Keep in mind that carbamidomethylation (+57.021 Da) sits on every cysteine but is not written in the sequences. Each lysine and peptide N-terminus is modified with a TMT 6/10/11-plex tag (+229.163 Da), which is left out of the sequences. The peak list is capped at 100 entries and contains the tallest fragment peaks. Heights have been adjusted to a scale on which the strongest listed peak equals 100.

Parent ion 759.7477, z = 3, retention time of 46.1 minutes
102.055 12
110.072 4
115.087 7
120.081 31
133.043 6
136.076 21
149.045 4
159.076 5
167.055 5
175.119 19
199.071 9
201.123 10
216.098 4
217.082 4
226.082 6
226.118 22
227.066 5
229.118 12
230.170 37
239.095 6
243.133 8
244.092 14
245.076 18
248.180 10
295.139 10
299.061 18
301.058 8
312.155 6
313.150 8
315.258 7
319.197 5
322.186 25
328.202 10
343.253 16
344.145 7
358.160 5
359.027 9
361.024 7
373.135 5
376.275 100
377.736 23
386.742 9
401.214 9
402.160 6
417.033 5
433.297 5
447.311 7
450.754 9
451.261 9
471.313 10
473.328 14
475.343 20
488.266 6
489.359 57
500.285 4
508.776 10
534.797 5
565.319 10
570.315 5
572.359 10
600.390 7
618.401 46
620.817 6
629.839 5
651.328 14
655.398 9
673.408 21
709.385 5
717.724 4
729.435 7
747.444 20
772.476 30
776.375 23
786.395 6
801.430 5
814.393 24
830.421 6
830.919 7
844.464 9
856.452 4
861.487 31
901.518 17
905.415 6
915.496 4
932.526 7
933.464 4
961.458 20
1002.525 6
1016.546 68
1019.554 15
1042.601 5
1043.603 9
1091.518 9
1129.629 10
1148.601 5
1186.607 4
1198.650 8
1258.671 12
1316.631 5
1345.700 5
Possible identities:
- LQTTVEDLESANEELK, very strong
Modified residues: only the fixed ones; Calculated monoisotopic mass: 2276.2153 Da; Mass error: +2.6 ppm; Intensity explained: 55%; Bond coverage: 15 of 15; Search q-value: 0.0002; Neutral mass: 2276.221 Da; Order taken from the database: none
Peak labels: 102.055 = Imm-E; 159.076 = internal SA; 199.071 = internal ES-H2O; 201.123 = internal TV; 216.098 = internal NE-CO; 217.082 = internal ES; 226.082 = internal NE-H2O; 227.066 = internal ED-H2O; 229.118 = internal VE; 230.170 = intact tag; 243.133 = internal LE; 244.092 = internal NE; 245.076 = internal ED; 315.258 = a1; 343.253 = b1; 344.145 = internal VED; 358.160 = internal EDL; 373.135 = internal NEE; 376.275 = y1; 402.160 = internal ESAN; 471.313 = b2; 489.359 = y2; 572.359 = b3; 600.390 = y3-H2O; 618.401 = y3; 655.398 = b4-H2O; 673.408 = b4; 729.435 = y4-H2O; 747.444 = y4; 772.476 = b5; 844.464 = y5-NH3; 861.487 = y5; 901.518 = b6; 915.496 = y6-NH3; 932.526 = y6; 1002.525 = y7-NH3; 1016.546 = b7; 1019.554 = y7; 1129.629 = b8; 1148.601 = y8; 1258.671 = b9; 1345.700 = b10
Probably mixed in: GNSYYFPQSVEPMFPER/3 at m/z 759.70, with 175.119 = y1; 401.214 = y3; 488.266 = b3; 651.328 = b4; 776.375 = y6; 814.393 = b5; 905.415 = y7; 961.458 = b6; 1091.518 = y9; 1316.631 = y11

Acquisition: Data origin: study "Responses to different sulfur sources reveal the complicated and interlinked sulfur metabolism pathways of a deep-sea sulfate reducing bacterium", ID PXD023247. The analysed material came from Oceanidesulfovibrio marinus. Digested with trypsin. The fragmentation method was HCD, and the measurements were made on Q Exactive Plus.